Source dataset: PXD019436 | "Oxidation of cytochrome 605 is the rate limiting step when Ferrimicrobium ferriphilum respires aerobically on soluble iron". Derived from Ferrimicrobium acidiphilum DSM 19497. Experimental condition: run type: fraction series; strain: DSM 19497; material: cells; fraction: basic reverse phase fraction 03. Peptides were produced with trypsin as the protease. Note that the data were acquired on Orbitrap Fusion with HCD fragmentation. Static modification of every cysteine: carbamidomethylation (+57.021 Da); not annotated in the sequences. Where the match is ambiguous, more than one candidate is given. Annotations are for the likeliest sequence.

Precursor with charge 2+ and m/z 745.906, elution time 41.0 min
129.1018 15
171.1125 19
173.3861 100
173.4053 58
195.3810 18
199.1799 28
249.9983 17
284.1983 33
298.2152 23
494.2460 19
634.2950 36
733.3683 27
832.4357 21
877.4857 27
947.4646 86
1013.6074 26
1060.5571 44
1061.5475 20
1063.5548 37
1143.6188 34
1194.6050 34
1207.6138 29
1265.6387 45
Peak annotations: 634.2950 is y6, 733.3683 is y7 +V, 832.4357 is y8 +V, 947.4646 is y9 +D, 1060.5571 is y10 +L, 1207.6138 is y11 +F, 171.1125 is b2 +AV, 284.1983 is b3 +L, 1013.6074 is b9, 1143.6188 is y11-64
Top hit: AVLFLDVVRPM[Oxidation]SGA (prob. 95%)
Modifications: oxidation on M11; Chemical formula: C67H111N17O19S; Calculated monoisotopic mass: 1489.7963 Da; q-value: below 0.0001; Protein: Aspartyl/asparaginyl beta-hydroxylase (FEAC_21390, A0A0D8FS92); Protein positions: 220-233; Protein's organism: Ferrimicrobium acidiphilum; Neutral mass: 1489.797 Da